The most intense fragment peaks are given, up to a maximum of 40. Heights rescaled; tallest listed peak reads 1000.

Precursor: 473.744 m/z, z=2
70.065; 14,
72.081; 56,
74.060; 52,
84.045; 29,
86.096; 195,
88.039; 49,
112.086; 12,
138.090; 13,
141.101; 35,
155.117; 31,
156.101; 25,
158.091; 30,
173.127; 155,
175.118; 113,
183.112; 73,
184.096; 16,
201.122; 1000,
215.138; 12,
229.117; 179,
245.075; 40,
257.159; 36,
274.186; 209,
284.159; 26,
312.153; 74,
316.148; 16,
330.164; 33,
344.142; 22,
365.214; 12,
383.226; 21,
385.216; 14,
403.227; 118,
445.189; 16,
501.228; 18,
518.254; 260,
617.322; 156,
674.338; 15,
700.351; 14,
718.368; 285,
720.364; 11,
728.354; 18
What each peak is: y1 +R (175.118), y2 +V (274.186), y3 +E (403.227), y4 +D (518.254), y5 +V (617.322), y6 +T (718.368), b2 +DL (229.117), b3 +T (330.164), y1-NH3 (158.091), y2-NH3 (257.159), y3-H2O (385.216), y4-NH3 (501.228), y6-H2O (700.351), b3-H2O (312.153), a1 (88.039), a2 (201.122), internal-LT (215.138), internal-DE (245.075), internal-TVD (316.148), internal-VDE (344.142), internal-TVDE (445.189), immonium V (72.081), immonium T (74.060), immonium E-H2O (84.045), immonium L/I (86.096), immonium R-NH3 (112.086)
Hits:
#1 DLTVDEVR, confident
Modified residues: none
Molecular formula: C39H67N11O16
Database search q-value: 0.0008
Species: Nitrospira moscoviensis
Observed mass: 945.473 Da
Order not shown by the fragments: D1-L2

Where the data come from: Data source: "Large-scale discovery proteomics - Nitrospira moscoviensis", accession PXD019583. Sample: Nitrospira moscoviensis. Sample details: run type: fraction series; strain: M-1; genome: NZ_CP011801.1; material: cells; medium: NOB mineral salts medium with nitrite; setting: membrane bioreactor, steady state; extract: soluble protein fraction, high pH reversed-phase fractionated; fraction: high pH fraction 1. enzyme=trypsin. The spectra were recorded on Q Exactive.